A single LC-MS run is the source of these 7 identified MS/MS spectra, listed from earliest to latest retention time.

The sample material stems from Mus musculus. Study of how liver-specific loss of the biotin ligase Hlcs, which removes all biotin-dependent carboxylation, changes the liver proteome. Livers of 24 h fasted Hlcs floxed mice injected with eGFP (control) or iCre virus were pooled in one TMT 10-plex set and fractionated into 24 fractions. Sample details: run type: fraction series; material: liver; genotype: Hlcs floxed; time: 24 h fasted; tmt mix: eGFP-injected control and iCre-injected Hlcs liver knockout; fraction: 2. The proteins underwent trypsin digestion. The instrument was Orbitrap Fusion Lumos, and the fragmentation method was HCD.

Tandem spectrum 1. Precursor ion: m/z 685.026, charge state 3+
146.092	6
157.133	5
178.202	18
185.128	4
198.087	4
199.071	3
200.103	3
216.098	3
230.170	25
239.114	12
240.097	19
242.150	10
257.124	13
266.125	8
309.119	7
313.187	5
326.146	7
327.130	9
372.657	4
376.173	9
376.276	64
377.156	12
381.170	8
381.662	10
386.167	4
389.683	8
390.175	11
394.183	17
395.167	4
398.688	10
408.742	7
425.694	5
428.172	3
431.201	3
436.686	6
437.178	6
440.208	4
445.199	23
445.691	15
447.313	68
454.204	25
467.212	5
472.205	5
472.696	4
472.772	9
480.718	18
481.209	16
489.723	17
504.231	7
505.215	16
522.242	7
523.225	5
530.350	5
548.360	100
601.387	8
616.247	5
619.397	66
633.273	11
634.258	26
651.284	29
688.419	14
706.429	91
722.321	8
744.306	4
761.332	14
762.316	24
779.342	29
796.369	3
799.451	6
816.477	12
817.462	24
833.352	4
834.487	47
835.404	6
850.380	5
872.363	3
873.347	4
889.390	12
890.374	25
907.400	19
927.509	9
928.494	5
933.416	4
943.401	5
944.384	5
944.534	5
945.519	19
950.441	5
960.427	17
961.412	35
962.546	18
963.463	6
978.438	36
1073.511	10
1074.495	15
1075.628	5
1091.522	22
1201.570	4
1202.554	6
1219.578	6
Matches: {"QQHQEQQALQQSATAK(tmt)": "99%"}
Identified fragments:
- AL-CO internal, 157.133
- AL internal, 185.128
- QS-H2O internal, 198.087
- QA internal, 200.103
- QS internal, 216.098
- whole tag, 230.170
- b2-H2O, 239.114
- b2-NH3, 240.097
- LQ internal, 242.150
- b2, 257.124
- QH internal, 266.125
- QAL internal, 313.187
- b5++, 326.146
- b3-H2O, 376.173
- y1, 376.276
- b3-NH3, 377.156
- b6-H2O++, 381.170
- b6-NH3++, 381.662
- QEQ internal, 386.167
- b6++, 390.175
- b3, 394.183
- HQE internal, 395.167
- y6-H2O++, 408.742
- b7-H2O++, 445.199
- b7-NH3++, 445.691
- y2, 447.313
- b7++, 454.204
- y7-H2O++, 472.772
- b8-H2O++, 480.718
- b8-NH3++, 481.209
- b8++, 489.723
- b4-H2O, 504.231
- b4-NH3, 505.215
- b4, 522.242
- QHQE internal, 523.225
- y3-H2O, 530.350
- y3, 548.360
- y4-H2O, 601.387
- y4, 619.397
- b5-H2O, 633.273
- b5-NH3, 634.258
- b5, 651.284
- y5-H2O, 688.419
- y5, 706.429
- b6-H2O, 761.332
- b6-NH3, 762.316
- b6, 779.342
- y6-H2O, 816.477
- y6-NH3, 817.462
- y6, 834.487
- b7-H2O, 889.390
- b7-NH3, 890.374
- b7, 907.400
- y7-H2O, 944.534
- y7-NH3, 945.519
- a8, 950.441
- b8-H2O, 960.427
- b8-NH3, 961.412
- y7, 962.546
- b8, 978.438
- b9-H2O, 1073.511
- b9-NH3, 1074.495
- y8, 1075.628
- b9, 1091.522
- b10-H2O, 1201.570
- b10-NH3, 1202.554
- b10, 1219.578

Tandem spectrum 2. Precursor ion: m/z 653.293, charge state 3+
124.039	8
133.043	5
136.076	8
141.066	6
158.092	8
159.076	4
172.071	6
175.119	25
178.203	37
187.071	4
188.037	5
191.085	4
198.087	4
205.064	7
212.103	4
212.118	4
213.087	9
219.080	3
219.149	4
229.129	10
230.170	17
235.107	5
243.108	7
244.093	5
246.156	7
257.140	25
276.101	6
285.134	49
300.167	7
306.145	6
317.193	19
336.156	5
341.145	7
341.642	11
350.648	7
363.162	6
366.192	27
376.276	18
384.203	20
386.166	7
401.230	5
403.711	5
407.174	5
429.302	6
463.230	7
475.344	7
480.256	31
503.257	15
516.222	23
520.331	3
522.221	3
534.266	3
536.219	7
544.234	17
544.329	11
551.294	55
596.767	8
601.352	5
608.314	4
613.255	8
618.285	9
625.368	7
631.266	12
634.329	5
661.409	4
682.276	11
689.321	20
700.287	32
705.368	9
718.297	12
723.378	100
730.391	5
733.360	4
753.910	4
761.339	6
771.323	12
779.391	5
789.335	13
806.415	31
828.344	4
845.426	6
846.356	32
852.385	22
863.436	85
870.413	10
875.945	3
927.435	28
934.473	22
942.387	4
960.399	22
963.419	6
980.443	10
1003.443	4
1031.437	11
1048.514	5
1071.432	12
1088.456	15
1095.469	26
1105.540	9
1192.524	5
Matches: {"HFVC(cam)SSAGNAGM(ox)ATAYAAR": "99%"}
Identified fragments:
- imm(C(cam)), 133.043
- imm(Y), 136.076
- SA-H2O internal, 141.066
- y1-NH3, 158.092
- SA internal, 159.076
- GN internal, 172.071
- y1, 175.119
- M(ox)A-CO internal, 191.085
- GM(ox) internal, 205.064
- M(ox)A internal, 219.080
- y2-NH3, 229.129
- AY internal, 235.107
- AGN internal, 243.108
- y2, 246.156
- a2, 257.140
- AGM(ox) internal, 276.101
- b2, 285.134
- y3-NH3, 300.167
- AYA internal, 306.145
- y3, 317.193
- TAY internal, 336.156
- b6-H2O++, 350.648
- b3-H2O, 366.192
- b3, 384.203
- b7-H2O++, 386.166
- FVC(cam) internal, 407.174
- y4-NH3, 463.230
- y4, 480.256
- b10++, 516.222
- y5-NH3, 534.266
- b11-NH3++, 536.219
- b4, 544.234
- y5, 551.294
- b5-H2O, 613.255
- b5, 631.266
- y6-H2O, 634.329
- b6-H2O, 700.287
- y7-H2O, 705.368
- b6, 718.297
- y7, 723.378
- a7, 761.339
- b7-H2O, 771.323
- b7, 789.335
- y8-CH4SO, 806.415
- b8-H2O, 828.344
- b8, 846.356
- y9-CH4SO, 863.436
- y8, 870.413
- y9, 927.435
- y10-CH4SO, 934.473
- b9-H2O, 942.387
- b9, 960.399
- a10, 1003.443
- b10, 1031.437
- y11-CH4SO, 1048.514
- b11-NH3, 1071.432
- b11, 1088.456
- y12-CH4SO, 1105.540

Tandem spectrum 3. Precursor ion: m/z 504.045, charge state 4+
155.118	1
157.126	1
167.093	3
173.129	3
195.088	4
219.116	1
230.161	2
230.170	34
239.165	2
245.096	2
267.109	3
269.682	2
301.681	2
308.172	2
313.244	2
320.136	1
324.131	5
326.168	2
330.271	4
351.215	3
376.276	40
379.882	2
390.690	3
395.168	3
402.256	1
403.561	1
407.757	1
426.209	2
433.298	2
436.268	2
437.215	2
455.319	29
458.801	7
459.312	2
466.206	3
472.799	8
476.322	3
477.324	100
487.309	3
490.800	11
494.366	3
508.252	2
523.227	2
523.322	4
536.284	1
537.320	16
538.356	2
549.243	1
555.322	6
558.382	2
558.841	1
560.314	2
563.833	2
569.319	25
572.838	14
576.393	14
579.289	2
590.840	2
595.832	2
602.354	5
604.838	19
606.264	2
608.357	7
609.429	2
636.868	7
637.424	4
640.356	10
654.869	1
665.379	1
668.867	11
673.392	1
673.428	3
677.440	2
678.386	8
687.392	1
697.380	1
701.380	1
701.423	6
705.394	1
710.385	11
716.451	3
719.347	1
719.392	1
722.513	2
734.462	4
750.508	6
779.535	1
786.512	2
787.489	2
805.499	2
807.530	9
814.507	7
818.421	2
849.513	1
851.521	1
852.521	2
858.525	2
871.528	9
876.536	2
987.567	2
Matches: {"K(tmt)PM(ox)VLGHEAAGTVTK(tmt)": "90%", "(tmt)-KPM(ox)VLGHEAAGTVTK(tmt)": "5%"}
Positional isomers that this scan does not fully resolve.
Identified fragments (top candidate):
- GH-CO internal, 167.093
- GH internal, 195.088
- y2-H2O++, 230.161
- whole tag, 230.170
- y2++, 239.165
- PM(ox) internal, 245.096
- HE internal, 267.109
- b3++, 301.681
- LGH internal, 308.172
- GHE internal, 324.131
- a1, 330.271
- b4++, 351.215
- y1, 376.276
- b8+++, 379.882
- GHEA internal, 395.168
- b9+++, 403.561
- b5++, 407.757
- b6++, 436.268
- LGHE internal, 437.215
- b2, 455.319
- y2-H2O, 459.312
- y2, 477.324
- b3-CH4SO, 538.356
- y3-H2O, 558.382
- b8-H2O++, 560.314
- b8++, 569.319
- y3, 576.393
- b9-H2O++, 595.832
- b3, 602.354
- b9++, 604.838
- b4-CH4SO, 637.424
- b10++, 640.356
- b11++, 668.867
- a4, 673.428
- y4, 677.440
- b4, 701.423
- b12-H2O++, 710.385
- y5-H2O, 716.451
- b12++, 719.392
- y5, 734.462
- b5-CH4SO, 750.508
- a5, 786.512
- y6-H2O, 787.489
- y6, 805.499
- b6-CH4SO, 807.530
- b5, 814.507
- y7-H2O, 858.525
- b6, 871.528
- y7, 876.536
- y8-H2O, 987.567

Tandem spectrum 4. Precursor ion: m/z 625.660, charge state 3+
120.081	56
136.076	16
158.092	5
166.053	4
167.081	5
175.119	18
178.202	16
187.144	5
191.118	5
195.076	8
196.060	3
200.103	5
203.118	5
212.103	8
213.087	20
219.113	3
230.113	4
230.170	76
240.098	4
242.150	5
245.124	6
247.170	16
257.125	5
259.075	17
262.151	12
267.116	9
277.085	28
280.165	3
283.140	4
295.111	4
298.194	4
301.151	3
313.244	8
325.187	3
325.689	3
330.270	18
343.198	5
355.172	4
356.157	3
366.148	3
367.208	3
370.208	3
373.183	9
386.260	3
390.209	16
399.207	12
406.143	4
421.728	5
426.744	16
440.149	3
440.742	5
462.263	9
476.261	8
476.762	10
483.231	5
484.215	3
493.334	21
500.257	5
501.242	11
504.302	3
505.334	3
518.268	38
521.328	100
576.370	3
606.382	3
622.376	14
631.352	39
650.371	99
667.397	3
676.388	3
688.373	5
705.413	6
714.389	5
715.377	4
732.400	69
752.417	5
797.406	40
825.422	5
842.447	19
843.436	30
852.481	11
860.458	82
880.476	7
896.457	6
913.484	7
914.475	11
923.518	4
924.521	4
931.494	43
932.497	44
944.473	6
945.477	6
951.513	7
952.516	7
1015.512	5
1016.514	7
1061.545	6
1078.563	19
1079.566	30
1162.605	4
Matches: {"K(tmt)YEM(ox)FAQTLQQSR": "95%"}
Identified fragments:
- imm(F), 120.081
- imm(Y), 136.076
- y1-NH3, 158.092
- y1, 175.119
- FA-CO internal, 191.118
- AQ internal, 200.103
- QT-H2O internal, 212.103
- FA internal, 219.113
- QT internal, 230.113
- whole tag, 230.170
- LQ internal, 242.150
- y2-NH3, 245.124
- QQ internal, 257.125
- EM(ox)-H2O internal, 259.075
- y2, 262.151
- M(ox)F-CO internal, 267.116
- EM(ox) internal, 277.085
- AQT-H2O internal, 283.140
- M(ox)F internal, 295.111
- AQT internal, 301.151
- QTL-H2O internal, 325.187
- b3++, 325.689
- a1, 330.270
- QTL internal, 343.198
- M(ox)FA internal, 366.148
- LQQ internal, 370.208
- y3-NH3, 373.183
- y3, 390.209
- b4++, 399.207
- y7-H2O++, 421.728
- YEM(ox) internal, 440.149
- a2, 493.334
- y4-H2O, 500.257
- y4-NH3, 501.242
- b2-NH3, 504.302
- y4, 518.268
- b2, 521.328
- a3, 622.376
- y5, 631.352
- b3, 650.371
- y6-H2O, 714.389
- y6-NH3, 715.377
- y6, 732.400
- b4, 797.406
- y7-H2O, 842.447
- y7-NH3, 843.436
- y7, 860.458
- b5-CH4SO, 880.476
- y8-H2O, 913.484
- y8-NH3, 914.475
- y8, 931.494
- y8 isotope, 932.497
- b5, 944.473
- b5 isotope, 945.477
- b6-CH4SO, 951.513
- b6-CH4SO isotope, 952.516
- b6, 1015.512
- y9-NH3, 1061.545
- y9, 1078.563
- b7-CH4SO, 1079.566

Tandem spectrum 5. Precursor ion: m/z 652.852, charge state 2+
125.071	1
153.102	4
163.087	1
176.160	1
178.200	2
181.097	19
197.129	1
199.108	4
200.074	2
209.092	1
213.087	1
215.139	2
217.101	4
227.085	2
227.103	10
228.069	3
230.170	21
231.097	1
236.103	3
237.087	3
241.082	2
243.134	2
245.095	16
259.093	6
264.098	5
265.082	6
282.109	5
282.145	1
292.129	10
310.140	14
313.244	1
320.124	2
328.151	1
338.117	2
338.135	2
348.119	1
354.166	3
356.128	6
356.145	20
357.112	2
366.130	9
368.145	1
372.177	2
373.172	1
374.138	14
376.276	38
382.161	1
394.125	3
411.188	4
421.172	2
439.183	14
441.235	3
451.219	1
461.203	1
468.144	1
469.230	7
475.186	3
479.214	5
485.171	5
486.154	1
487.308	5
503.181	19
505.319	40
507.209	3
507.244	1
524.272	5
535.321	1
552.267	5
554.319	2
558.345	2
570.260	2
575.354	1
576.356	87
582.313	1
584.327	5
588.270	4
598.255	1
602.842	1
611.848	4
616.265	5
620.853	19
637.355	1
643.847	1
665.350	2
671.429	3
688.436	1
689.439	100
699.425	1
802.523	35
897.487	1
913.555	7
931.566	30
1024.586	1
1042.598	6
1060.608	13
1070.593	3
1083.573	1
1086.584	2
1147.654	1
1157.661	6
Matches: {"M(ox)PEEILAEK(tmt)": "99%"}
Identified fragments:
- b2-CH4SO, 181.097
- PE-CO internal, 199.108
- PE-H2O internal, 209.092
- EI-CO internal, 215.139
- a2, 217.101
- b2-H2O, 227.085
- PE internal, 227.103
- whole tag, 230.170
- EE-CO internal, 231.097
- EE-H2O internal, 241.082
- EI internal, 243.134
- b2, 245.095
- EE internal, 259.093
- b3-CH4SO, 310.140
- PEE-H2O internal, 338.135
- EEI-H2O internal, 354.166
- b3-H2O, 356.128
- PEE internal, 356.145
- EEI internal, 372.177
- b3, 374.138
- y1, 376.276
- b4-CH4SO, 439.183
- PEEI internal, 469.230
- a4, 475.186
- b4-H2O, 485.171
- y2-H2O, 487.308
- b4, 503.181
- y2, 505.319
- b5-CH4SO, 552.267
- y3-H2O, 558.345
- y3, 576.356
- PEEIL internal, 582.313
- a5, 588.270
- b5-H2O, 598.255
- b5, 616.265
- prec-CH4SO++, 620.853
- prec-H2O++, 643.847
- b6-CH4SO, 665.350
- y4-H2O, 671.429
- y4, 689.439
- y5, 802.523
- y6-H2O, 913.555
- y6, 931.566
- y7-H2O, 1042.598
- y7, 1060.608
- y8, 1157.661

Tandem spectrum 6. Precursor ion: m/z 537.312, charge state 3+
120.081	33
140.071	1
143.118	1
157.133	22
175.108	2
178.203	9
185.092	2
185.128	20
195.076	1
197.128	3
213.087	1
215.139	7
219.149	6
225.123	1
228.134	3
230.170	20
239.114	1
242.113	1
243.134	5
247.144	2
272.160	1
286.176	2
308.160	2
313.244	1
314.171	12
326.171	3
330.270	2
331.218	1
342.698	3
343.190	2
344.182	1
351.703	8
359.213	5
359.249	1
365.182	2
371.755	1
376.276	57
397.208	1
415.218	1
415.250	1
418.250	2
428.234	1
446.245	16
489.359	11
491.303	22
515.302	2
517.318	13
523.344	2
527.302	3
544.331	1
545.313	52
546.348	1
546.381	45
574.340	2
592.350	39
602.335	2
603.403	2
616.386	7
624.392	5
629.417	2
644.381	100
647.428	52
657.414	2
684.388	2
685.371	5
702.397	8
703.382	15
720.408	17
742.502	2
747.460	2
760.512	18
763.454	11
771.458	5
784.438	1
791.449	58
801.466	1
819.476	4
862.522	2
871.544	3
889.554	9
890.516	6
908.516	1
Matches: {"(tmt)-ESVVFVQTDK(tmt)": "99%"}
Identified fragments:
- imm(F), 120.081
- VF-CO internal, 219.149
- VQ internal, 228.134
- whole tag, 230.170
- VF internal, 247.144
- SVV internal, 286.176
- a1, 331.218
- y4-H2O++, 351.703
- b1, 359.213
- y1-NH3, 359.249
- y1, 376.276
- a2, 418.250
- b2-H2O, 428.234
- b2, 446.245
- y2, 491.303
- a3, 517.318
- b3-H2O, 527.302
- b3, 545.313
- y3-H2O, 574.340
- y3, 592.350
- a4, 616.386
- b4, 644.381
- y4-H2O, 702.397
- y4-NH3, 703.382
- y4, 720.408
- a5, 763.454
- b5, 791.449
- y5-H2O, 801.466
- y5, 819.476
- a6, 862.522
- b6, 890.516

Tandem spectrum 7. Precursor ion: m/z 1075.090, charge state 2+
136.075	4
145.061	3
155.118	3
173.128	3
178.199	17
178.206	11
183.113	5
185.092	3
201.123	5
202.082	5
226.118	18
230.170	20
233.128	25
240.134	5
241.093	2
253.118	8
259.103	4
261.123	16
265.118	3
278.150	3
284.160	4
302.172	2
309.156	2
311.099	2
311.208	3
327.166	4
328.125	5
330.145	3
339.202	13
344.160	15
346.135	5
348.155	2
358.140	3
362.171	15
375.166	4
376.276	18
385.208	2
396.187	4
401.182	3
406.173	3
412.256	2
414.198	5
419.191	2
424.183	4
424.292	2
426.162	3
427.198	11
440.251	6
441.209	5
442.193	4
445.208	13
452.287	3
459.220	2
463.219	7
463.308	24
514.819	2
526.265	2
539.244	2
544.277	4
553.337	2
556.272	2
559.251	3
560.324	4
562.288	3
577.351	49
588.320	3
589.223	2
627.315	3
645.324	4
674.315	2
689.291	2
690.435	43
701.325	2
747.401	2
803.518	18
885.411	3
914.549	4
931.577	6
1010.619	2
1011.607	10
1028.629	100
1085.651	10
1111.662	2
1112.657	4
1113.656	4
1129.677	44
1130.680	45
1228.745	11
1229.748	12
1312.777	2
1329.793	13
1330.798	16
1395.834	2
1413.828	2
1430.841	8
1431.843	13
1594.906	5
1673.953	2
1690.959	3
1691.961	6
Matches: {"LSGSNPYTTVTPQIINSK(tmt)": "99%"}
Identified fragments:
- imm(Y), 136.075
- SG internal, 145.061
- a2, 173.128
- b2-H2O, 183.113
- b2, 201.123
- SN internal, 202.082
- PQ internal, 226.118
- whole tag, 230.170
- PY-CO internal, 233.128
- b3-H2O, 240.134
- GSN-H2O internal, 241.093
- GSN internal, 259.103
- PY internal, 261.123
- YT internal, 265.118
- TTV-H2O internal, 284.160
- TTV internal, 302.172
- b4-H2O, 327.166
- PQI internal, 339.202
- PYT-H2O internal, 344.160
- SGSN internal, 346.135
- PYT internal, 362.171
- NPY internal, 375.166
- y1, 376.276
- TPQI internal, 440.251
- b5-H2O, 441.209
- b5-NH3, 442.193
- PQII internal, 452.287
- b5, 459.220
- PYTT internal, 463.219
- y2, 463.308
- b6-NH3, 539.244
- b6, 556.272
- y3-NH3, 560.324
- PYTTV internal, 562.288
- y3, 577.351
- y4, 690.435
- b7-H2O, 701.325
- y5, 803.518
- y6-NH3, 914.549
- y6, 931.577
- y7-H2O, 1010.619
- y7-NH3, 1011.607
- y7, 1028.629
- y8-H2O, 1111.662
- y8-NH3, 1112.657
- y8-NH3 isotope, 1113.656
- y8, 1129.677
- y8 isotope, 1130.680
- y9, 1228.745
- y9 isotope, 1229.748
- y10-NH3, 1312.777
- y10, 1329.793
- y10 isotope, 1330.798
- y11, 1430.841
- y11 isotope, 1431.843
- y13, 1690.959